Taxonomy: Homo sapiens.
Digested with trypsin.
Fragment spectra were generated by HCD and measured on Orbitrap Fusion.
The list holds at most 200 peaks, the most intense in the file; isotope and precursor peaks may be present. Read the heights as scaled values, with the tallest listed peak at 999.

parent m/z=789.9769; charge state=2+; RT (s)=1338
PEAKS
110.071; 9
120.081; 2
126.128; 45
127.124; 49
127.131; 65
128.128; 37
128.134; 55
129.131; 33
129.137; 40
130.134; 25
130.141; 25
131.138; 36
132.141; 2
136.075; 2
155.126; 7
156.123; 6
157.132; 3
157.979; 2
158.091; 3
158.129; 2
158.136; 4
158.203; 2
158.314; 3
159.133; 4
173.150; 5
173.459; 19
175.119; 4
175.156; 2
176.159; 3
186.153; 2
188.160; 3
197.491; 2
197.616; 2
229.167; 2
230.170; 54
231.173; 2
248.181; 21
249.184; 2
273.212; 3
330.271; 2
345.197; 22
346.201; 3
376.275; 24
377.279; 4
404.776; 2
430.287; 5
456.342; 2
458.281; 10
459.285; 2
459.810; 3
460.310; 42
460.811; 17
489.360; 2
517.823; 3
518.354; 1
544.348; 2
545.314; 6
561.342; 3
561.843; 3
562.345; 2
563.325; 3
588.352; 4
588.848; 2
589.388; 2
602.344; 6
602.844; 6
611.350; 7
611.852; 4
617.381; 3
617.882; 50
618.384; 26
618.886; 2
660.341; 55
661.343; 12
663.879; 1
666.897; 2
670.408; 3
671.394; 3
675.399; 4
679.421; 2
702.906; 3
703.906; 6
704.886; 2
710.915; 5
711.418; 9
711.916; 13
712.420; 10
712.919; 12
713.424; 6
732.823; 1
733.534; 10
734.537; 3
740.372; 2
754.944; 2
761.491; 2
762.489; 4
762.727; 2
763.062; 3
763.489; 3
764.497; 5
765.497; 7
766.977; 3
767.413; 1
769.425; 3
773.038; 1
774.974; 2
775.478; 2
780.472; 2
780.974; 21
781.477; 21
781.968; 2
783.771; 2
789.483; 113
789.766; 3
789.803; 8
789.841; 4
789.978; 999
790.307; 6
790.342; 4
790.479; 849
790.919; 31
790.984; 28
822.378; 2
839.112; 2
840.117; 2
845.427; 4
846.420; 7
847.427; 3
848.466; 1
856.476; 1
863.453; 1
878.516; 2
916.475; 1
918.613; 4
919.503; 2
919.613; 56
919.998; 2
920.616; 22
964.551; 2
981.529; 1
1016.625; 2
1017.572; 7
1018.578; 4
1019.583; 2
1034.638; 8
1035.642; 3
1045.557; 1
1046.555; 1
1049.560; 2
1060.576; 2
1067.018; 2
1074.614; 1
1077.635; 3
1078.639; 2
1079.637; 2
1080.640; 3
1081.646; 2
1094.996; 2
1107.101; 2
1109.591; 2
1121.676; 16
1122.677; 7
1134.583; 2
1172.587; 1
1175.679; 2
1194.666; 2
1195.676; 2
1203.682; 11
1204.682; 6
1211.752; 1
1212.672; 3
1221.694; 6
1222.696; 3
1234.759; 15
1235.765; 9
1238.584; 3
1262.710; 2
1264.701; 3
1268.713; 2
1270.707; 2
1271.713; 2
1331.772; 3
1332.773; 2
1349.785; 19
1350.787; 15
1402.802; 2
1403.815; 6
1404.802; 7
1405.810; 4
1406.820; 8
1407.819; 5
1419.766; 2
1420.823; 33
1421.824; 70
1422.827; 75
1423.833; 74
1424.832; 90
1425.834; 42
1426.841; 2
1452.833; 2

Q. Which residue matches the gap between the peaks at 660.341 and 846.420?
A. The peaks are 186.079 apart, matching tryptophan (W) with residue mass 186.079.

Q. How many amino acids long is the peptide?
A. Residue count: 7.

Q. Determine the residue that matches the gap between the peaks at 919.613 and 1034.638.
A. Delta = 115.025; match: aspartate (D) (residue mass 115.027).

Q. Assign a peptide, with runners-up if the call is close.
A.
1. [+229.1629]-DLSDWK[+229.1629]K[+229.1629] [0.99]

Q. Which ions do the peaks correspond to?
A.
- 789.98: p++
- 790.48: p++ isotope
- 127.13: reporter ion
- 919.61: y3+
- 660.34: b4+
- 128.13: reporter ion
- 230.17: cleaved tag
- 617.88: y6++
- 127.12: reporter ion
- 126.13: reporter ion
- 129.14: reporter ion
- 128.13: reporter ion
- 131.14: reporter ion
- 129.13: reporter ion
- 790.98: p++ 2nd isotope
- 618.38: y6++ isotope
- 130.14: reporter ion
- 130.13: reporter ion
- 376.28: y1+
- 345.20: b1+
- 920.62: y3+ isotope
- 780.97: p-H2O++
- 781.48: p-H2O++ isotope
- 1121.68: y5+
- 1234.76: y6+
- 661.34: b4+ isotope
- 1203.68: b6+
- 458.28: b2+
- 733.53: y2+
- 1235.77: y6+ isotope
- 1034.64: y4+
- 1122.68: y5+ isotope
- 846.42: b5+
- 545.31: b3+
- 602.34: b6++
- 602.84: b6++ isotope
- 1204.68: b6+ isotope
- 430.29: a2+
- 377.28: y1+ isotope
- 517.82: y4++
- 561.84: y5++ isotope
- 346.20: b1+ isotope
- 561.34: y5++
- 1035.64: y4+ isotope
- 847.43: b5+ isotope
- 734.54: y2+ isotope
- 231.17: cleaved tag isotope
- 562.35: y5++ 2nd isotope
- 459.29: b2+ isotope
- 132.14: reporter ion isotope
- 1175.68: a6+
- 618.89: y6++ 2nd isotope
- 1016.63: y4-H2O+

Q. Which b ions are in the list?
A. b1, b2, b3, b4, b5 and b6.

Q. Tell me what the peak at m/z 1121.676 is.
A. m/z 1121.676 is due to y5+, that is, the last 5 residues (SDWKK), charge 1+.